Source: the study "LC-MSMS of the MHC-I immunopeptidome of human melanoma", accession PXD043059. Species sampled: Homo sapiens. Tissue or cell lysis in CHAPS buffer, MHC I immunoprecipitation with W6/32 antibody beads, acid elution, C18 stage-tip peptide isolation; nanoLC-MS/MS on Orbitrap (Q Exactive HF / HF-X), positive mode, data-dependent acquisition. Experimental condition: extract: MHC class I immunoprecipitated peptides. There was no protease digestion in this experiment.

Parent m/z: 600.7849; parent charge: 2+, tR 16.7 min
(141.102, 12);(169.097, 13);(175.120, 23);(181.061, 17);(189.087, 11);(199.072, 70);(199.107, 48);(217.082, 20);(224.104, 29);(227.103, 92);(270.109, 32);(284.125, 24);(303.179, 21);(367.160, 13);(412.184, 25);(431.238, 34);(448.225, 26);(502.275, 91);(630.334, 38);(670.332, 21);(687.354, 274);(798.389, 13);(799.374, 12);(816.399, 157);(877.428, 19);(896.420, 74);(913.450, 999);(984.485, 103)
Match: ESAPEGQAQQR, high, 99%
Formula: C47H77N17O20 | Explained intensity: 97% | Backbone bonds with an ion: 9 of 10
Identified fragments: y1 175.120, y2 303.179, y3 431.238, y4 502.275, y5 630.334, y6 687.354, y7 816.399, y8 913.450, y9 984.485, b2 217.082, y6-NH3 670.332, y7-H2O 798.389, y7-NH3 799.374, y8-NH3 896.420, y8-H2O++ 448.225, b2-H2O 199.072, b3-H2O 270.109, b4-H2O 367.160, a2 189.087, internal AP-CO 141.102, internal AP 169.097, internal PE-CO 199.107, internal PE 227.103, internal PEG 284.125, internal PEGQ 412.184